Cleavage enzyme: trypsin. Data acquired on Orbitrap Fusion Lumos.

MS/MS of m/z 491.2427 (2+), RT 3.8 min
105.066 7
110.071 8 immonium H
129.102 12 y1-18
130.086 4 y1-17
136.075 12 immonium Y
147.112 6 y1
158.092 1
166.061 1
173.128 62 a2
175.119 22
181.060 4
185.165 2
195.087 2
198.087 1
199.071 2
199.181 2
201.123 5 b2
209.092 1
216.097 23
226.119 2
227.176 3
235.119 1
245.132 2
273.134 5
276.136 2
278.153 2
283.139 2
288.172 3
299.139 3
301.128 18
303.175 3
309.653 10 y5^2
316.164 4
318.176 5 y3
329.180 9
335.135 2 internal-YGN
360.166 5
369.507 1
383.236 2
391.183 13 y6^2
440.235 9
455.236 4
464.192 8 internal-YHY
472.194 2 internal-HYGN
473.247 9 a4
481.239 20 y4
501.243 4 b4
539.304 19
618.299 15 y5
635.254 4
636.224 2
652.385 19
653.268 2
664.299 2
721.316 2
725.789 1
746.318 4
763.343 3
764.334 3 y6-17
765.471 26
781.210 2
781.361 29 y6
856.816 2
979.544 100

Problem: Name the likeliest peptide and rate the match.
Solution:
#1 SIYHYGNK	99%

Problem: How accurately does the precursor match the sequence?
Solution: The calculated m/z equals 491.2431; accordingly, the error equals -0.7 ppm.

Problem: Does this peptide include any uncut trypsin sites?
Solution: None were missed.